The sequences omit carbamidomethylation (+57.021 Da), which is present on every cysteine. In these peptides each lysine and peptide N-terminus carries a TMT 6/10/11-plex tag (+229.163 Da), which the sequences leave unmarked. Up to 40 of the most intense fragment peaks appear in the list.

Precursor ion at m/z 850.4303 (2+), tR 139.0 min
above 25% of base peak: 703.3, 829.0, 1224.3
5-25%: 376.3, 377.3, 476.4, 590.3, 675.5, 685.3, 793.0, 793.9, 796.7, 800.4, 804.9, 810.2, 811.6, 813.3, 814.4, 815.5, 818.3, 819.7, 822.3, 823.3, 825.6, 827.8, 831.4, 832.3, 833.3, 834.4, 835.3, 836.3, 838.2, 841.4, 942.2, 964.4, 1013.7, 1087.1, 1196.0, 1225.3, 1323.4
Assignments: 1224.3 y10, 1323.4 y11, 377.3 b1, 476.4 b2, 841.4 precursor-H2O^2, 1225.3 y10+i
Interpretation: FVPGCFVCLESR - 0.60

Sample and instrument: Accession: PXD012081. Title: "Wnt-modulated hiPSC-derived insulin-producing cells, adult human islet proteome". Species of origin: Homo sapiens. Recorded for this sample: run type: fraction series; material: hiPSC-derived pancreatic endocrine cells and adult pancreatic islets (mixed in TMT pool); extract: basic pH reversed-phase peptide fraction. The sample was digested using trypsin. The fragmentation method was CID, and the measurements were made on Orbitrap Fusion. Expect fragment mass errors of up to 0.5 m/z.